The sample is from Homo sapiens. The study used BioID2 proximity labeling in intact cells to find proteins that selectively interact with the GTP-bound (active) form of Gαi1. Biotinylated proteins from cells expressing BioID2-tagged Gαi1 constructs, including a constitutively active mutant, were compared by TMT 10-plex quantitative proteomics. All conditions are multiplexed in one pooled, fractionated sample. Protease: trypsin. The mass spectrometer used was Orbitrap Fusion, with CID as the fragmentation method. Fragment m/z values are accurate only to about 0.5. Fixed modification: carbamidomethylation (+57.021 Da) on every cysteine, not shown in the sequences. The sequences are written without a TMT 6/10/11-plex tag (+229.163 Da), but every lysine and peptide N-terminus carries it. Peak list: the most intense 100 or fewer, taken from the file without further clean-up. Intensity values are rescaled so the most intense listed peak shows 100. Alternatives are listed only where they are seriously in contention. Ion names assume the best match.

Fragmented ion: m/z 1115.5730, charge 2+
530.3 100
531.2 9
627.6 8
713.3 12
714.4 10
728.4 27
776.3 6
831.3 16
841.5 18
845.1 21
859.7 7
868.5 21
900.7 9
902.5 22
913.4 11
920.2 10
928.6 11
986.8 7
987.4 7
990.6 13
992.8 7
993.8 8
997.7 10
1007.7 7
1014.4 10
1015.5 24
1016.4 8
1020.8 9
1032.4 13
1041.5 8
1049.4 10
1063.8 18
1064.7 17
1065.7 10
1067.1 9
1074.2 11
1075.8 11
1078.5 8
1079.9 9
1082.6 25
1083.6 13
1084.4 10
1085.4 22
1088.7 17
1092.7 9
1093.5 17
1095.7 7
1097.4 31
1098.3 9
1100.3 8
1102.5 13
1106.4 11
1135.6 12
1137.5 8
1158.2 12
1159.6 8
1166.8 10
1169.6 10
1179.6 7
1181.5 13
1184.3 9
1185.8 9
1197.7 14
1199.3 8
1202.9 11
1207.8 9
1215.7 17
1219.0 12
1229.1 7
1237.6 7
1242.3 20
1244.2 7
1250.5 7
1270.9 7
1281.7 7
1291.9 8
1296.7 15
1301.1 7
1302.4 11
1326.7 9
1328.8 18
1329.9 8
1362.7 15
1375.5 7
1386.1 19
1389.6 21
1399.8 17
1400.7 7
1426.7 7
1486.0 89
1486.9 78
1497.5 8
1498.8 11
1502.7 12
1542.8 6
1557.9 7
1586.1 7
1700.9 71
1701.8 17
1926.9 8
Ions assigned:
| m/z | ion |
|---|---|
| 530.3 | y4 |
| 1700.9 | b15 |
| 728.4 | b5 |
| 1015.5 | y9 or b8 |
| 902.5 | y8 |
| 1389.6 | y13 |
| 1328.8 | b11 |
| 841.5 | b6 |
| 1399.8 | b12 |
| 1701.8 | b15 M+1 |
| 1215.7 | y11 or b10 |
| 831.3 | y7 |
| 1197.7 | b10-H2O |
| 1102.5 | b9 |
| 1502.7 | y14 |
| 928.6 | b7 |
| 531.2 | y4 M+1 |
| 1926.9 | b17 |
| 1329.9 | b11 M+1 |
| 1400.7 | b12 M+1 |
| 1557.9 | a14 |
Proposed peptides:
1. AAVQELSSSILAGEDPEER (high, 99%)
Modifications: only the fixed ones; Elemental formula: C91[13C]4H157N24[15N]O36; Mass error: -0.6 ppm; Source protein: Presenilin-1 (PSEN1, P49768); Residues: 359-377; Taxon: Homo sapiens; Measured neutral mass: 2229.131 Da; Order taken from the database: A1-E5, G13-D15, P16-E17, E18-R19